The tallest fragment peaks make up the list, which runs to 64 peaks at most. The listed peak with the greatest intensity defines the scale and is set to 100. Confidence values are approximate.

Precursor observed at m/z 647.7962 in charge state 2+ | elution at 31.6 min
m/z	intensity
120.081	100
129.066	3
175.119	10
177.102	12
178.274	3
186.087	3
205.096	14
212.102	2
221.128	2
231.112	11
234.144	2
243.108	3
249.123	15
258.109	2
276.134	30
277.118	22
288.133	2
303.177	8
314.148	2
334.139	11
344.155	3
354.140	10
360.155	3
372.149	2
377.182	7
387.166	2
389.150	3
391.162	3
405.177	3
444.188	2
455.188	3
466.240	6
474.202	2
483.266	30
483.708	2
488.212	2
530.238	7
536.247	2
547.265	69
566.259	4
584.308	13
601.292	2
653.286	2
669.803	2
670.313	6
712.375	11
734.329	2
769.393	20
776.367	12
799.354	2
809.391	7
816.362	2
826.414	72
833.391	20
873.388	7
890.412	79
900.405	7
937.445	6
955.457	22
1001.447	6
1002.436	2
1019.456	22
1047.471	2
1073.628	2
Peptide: AGFEGGQTPM(ox)QR (prob. 99%)
Theoretical neutral mass: 1293.5772 Da
Backbone bonds with an ion: 8 of 11
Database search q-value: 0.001
Precursor neutral mass: 1293.578 Da
Order not fixed by the main ion series: A1-G2, Q7-T8, P9-M10
Peak labels:
y1	175.119
y2	303.177
y4	547.265
y6	776.367
y7	833.391
y8	890.412
y9	1019.456
b2	129.066
b3	276.134
b4	405.177
y4-CH4SO	483.266
y4-NH3	530.238
y5-CH4SO	584.308
y6-CH4SO	712.375
y7-CH4SO	769.393
y7-NH3	816.362
y8-CH4SO	826.414
y8-NH3	873.388
y9-CH4SO	955.457
y9-H2O	1001.447
y9-NH3	1002.436
b4-H2O	387.166
b5-H2O	444.188
a4	377.182
int. GF-CO	177.102
int. GQ	186.087
int. GF	205.096
int. GGQ	243.108
int. FE-CO	249.123
int. FE	277.118
int. GFE	334.139
int. GGQT	344.155
int. EGGQ	372.149
int. GFEG	391.162
int. QTPM(ox)	474.202
imm(F)	120.081

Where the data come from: Digestion: trypsin. MS used: Orbitrap Fusion Lumos.